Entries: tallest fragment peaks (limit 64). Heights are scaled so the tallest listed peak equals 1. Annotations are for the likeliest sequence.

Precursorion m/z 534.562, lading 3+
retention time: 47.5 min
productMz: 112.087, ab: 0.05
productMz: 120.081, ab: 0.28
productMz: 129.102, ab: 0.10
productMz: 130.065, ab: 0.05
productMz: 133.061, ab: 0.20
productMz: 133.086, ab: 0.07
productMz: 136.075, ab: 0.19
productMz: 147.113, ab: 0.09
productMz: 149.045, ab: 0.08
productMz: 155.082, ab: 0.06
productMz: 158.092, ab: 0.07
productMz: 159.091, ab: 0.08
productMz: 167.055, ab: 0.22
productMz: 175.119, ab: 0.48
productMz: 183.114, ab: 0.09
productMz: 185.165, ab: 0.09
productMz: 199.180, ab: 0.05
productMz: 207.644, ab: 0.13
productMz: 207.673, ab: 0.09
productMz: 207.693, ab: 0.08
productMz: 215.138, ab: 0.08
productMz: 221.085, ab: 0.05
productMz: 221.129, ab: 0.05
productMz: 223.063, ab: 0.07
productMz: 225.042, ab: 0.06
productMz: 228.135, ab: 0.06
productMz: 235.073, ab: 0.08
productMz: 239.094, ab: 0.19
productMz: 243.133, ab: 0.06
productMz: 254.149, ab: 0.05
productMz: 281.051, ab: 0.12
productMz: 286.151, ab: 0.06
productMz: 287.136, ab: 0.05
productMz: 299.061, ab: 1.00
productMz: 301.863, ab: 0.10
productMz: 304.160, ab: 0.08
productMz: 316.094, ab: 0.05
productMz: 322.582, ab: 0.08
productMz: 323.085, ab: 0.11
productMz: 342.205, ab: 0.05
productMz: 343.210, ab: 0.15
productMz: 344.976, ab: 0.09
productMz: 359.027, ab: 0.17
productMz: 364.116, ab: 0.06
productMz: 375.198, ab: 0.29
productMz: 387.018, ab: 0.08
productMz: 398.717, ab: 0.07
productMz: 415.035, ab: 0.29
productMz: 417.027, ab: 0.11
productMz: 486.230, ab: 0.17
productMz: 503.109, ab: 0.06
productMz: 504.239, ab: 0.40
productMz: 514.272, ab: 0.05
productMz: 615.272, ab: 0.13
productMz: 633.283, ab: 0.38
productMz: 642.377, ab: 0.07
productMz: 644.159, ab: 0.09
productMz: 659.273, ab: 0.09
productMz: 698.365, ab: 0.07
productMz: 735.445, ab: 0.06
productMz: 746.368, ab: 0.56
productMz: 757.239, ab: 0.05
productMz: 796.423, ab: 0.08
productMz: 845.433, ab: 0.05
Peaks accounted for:
175.119,y_1+ +R
304.160,y_2+ +E
375.198,y_3+ +A
504.239,y_4+ +E
633.283,y_5+ +E
746.368,y_6+ +L
845.433,y_7+ +V
235.073,b_2+ +M[Oxidation]S
417.027,b_3+ +E[Cation:Fe]
644.159,b_5+ +IN
757.239,b_6+ +L
158.092,y_1-NH3+
286.151,y_2-H2O+
287.136,y_2-NH3+
486.230,y_4-H2O+
615.272,y_5-H2O+
112.087,imm. R-NH3
Rank 1: M[Oxidation]SEINLVLEEAER with an iron(III) ion in place of three protons (+52.911 Da); the site is not settled (prob. 0.90)
Measured neutral mass: 1600.664 Da

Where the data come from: The enzyme used for digestion was trypsin. MS/MS on Q Exactive, fragmentation by HCD.